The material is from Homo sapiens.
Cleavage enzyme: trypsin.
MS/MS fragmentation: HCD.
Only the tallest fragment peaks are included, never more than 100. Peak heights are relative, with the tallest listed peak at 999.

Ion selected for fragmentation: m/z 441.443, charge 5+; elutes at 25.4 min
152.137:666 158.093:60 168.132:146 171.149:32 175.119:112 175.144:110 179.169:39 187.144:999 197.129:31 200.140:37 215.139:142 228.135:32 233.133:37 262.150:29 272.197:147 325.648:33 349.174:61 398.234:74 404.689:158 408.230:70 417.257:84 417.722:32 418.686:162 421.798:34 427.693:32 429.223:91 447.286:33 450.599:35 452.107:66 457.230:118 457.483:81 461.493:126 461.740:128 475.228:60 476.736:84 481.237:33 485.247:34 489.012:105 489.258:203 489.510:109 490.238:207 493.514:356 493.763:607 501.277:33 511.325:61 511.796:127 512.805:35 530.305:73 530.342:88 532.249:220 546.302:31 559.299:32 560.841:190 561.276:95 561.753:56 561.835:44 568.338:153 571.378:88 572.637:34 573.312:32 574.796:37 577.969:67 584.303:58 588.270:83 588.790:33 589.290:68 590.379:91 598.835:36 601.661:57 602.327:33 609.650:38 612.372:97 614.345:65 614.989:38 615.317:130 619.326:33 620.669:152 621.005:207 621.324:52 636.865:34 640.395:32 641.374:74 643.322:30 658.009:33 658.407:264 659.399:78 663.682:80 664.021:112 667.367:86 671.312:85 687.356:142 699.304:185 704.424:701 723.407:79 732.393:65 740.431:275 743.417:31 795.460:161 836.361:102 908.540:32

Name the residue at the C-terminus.
Lysine, symbol K.

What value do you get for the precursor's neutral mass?
2202.179 Da, obtained as 5 × (m/z − 1.00728).

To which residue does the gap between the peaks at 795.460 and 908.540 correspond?
The residue matching the gap of 113.080 is leucine or isoleucine (L/I), residue mass 113.084.

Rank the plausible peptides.
* TIEGSGRTEHINIHQLRNK	0.99

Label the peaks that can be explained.
187.144 -> a2, 197.129 -> b2-H2O, 215.139 -> b2, 398.234 -> y6(2+), 417.257 -> y3, 481.237 -> int(TEHI), 511.796 -> y8(2+), 530.342 -> y4, 568.338 -> y9(2+), 601.661 -> y15(3+), 620.669 -> y16(3+), 621.005 -> y16(3+) 13C, 636.865 -> y10(2+), 641.374 -> y5-NH3, 658.407 -> y5, 663.682 -> y17(3+), 664.021 -> y17(3+) 13C, 795.460 -> y6, 908.540 -> y7

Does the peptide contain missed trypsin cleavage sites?
Total missed: 2 (after R7 and R17).

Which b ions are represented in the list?
b2.

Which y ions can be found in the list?
y3, y4, y5, y6, y7, y8, y9, y10, y15, y16 and y17.

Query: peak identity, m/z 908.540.
m/z 908.540 is labelled y7, which refers to the last 7 residues (IHQLRNK), charge 1+.